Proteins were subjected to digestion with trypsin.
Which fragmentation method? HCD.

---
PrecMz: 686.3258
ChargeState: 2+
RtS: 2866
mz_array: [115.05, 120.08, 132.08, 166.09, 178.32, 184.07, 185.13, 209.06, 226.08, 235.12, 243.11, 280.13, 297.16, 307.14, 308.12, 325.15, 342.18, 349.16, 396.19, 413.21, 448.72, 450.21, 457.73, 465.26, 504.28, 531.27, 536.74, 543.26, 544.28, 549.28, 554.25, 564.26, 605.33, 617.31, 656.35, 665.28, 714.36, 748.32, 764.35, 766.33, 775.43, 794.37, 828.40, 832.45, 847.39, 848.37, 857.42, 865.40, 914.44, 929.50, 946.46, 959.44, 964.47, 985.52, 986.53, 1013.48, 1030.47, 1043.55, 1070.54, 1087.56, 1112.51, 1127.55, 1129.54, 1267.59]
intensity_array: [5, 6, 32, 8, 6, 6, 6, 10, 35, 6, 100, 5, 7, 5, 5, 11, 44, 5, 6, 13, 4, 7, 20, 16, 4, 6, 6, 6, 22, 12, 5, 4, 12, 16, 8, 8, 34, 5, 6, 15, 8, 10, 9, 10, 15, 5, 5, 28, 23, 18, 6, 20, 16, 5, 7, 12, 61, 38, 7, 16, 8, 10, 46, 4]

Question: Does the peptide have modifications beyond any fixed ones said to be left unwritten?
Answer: Modifications to report: none.

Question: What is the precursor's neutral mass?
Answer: The m/z less the proton mass (1.00728), all multiplied by 2, is 1370.637 Da.

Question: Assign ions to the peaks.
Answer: [(243.11, "b2"), (1030.47, "y9"), (1129.54, "y10"), (342.18, "b3"), (226.08, "b2-17"), (714.36, "y6"), (959.44, "y8"), (617.31, "y5"), (413.21, "b4"), (549.28, "internal PHNTV"), (325.15, "b3-17"), (828.40, "y7"), (1112.51, "y10-17"), (166.09, "y1"), (450.21, "internal PHNT"), (396.19, "b4-17"), (120.08, "Imm-F"), (235.12, "internal PH"), (554.25, "b10^2"), (349.16, "internal NPH")]

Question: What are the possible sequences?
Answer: NQVAMNPHNTVF
P(correct): 99%

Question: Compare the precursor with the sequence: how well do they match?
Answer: The expected m/z is 686.3273, making the error -2.2 ppm.

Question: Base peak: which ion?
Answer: The peak at m/z 243.11 is assigned to b2, which represents the first 2 residues (NQ), charge 1+.

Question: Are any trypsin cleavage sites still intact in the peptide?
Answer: Missed cleavages: none.

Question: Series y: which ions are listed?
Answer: y1, y5, y6, y7, y8, y9 and y10.